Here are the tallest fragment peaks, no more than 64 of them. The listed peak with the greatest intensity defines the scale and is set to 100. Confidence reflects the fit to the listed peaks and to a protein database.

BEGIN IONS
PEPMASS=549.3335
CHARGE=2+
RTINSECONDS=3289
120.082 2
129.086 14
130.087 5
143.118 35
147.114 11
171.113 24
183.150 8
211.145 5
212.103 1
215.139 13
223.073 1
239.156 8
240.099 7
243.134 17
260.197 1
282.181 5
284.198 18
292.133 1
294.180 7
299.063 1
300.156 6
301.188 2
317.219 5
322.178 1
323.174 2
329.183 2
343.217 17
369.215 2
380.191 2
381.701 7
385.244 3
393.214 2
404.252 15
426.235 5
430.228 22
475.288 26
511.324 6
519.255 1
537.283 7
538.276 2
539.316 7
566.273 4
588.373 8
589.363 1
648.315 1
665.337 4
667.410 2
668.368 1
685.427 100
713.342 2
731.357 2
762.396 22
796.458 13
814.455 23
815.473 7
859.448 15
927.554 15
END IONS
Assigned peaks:
147.114 y1 +K
260.197 y2 +L
317.219 y3 +G
404.252 y4 +S
475.288 y5 +A
588.373 y6 +I
685.427 y7 +P
343.217 y7++
927.554 y9 +LE
171.113 b2 +GL
284.198 b3 +L
130.087 y1-NH3
667.410 y7-H2O
796.458 y8-H2O
143.118 a2
183.150 internal PI-CO
211.145 internal PI
215.139 internal LE-CO
243.134 internal LE
282.181 internal PIA
329.183 internal IASG
369.215 internal PIAS
426.235 internal PIASG
539.316 internal PIASGL
Leading candidate: GLLEPIASGLK 0.99
Modifications: none
Elemental formula: C50H88N12O15
Error: +2.9 ppm
Backbone bonds with an ion: 9 of 10
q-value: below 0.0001
From protein: Conserved domain protein (BruAb1_0396, Q57EZ1)

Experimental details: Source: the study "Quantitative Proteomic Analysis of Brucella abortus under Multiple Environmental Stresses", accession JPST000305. In terms of species, the sample is from Brucella abortus. The sample: strain: 104-M; material: cells. Protease: trypsin. For these measurements the instrument was Q Exactive.